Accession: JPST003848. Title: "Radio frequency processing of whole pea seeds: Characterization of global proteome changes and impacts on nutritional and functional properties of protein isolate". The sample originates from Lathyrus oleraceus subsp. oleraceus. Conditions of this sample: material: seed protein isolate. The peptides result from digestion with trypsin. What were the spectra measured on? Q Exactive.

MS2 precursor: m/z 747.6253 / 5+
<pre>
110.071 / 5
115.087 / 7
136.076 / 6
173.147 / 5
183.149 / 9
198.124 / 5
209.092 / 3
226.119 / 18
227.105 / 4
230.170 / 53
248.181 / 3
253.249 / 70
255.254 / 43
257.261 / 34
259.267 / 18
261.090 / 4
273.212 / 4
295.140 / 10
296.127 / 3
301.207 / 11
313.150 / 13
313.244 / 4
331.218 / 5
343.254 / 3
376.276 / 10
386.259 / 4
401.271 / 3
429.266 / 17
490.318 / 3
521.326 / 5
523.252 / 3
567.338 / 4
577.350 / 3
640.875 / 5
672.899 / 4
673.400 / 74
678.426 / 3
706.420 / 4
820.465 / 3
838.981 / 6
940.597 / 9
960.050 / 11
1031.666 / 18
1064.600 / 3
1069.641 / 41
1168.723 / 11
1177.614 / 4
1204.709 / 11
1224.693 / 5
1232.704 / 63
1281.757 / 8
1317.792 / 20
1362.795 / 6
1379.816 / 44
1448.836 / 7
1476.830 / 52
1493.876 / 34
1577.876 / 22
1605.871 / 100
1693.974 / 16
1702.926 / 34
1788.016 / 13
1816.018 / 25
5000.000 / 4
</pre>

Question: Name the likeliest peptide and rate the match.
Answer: [+229.1629]-AQPGK[+229.1629]EYLMEPLPQSINPNHK[+229.1629]PSNK[+229.1629] (confidence 99%)

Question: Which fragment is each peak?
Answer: immonium H 110.07 | immonium Y 136.08 | internal QP-CO 198.12 | internal EP-H2O 209.09 | internal QP 226.12 | internal EP 227.11 | tag ion 230.17 | internal ME 261.09 | a1+ 273.21 | internal PQS-H2O 295.14 | b1+ 301.21 | internal PQS 313.15 | y1+ 376.28 | a2+ 401.27 | b2+ 429.27 | y2+ 490.32 | y3+ 577.35 | b8++ 673.40 | internal PNHK[+229.1629] 706.42 | y11-NH3++ 838.98 | b5+ 940.60 | y13++ 960.05 | y5+ 1031.67 | b6+ 1069.64 | y6+ 1168.72 | a7+ 1204.71 | b7+ 1232.70 | y8-NH3+ 1362.80 | y8+ 1379.82 | a9+ 1448.84 | b9+ 1476.83 | a10+ 1577.88 | b10+ 1605.87 | y11+ 1693.97 | b11+ 1702.93 | a12+ 1788.02 | b12+ 1816.02

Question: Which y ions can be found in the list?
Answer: y1, y2, y3, y5, y6, y8, y11 and y13.

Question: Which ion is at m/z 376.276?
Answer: The peak at m/z 376.276 is the ion y1+, which here means the last residue (K), charge 1+.

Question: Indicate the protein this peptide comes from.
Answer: NADPH-dependent aldehyde reductase 1 (KIW84_040221, A0A9D4X4R2, Pisum sativum), residues 15 to 39.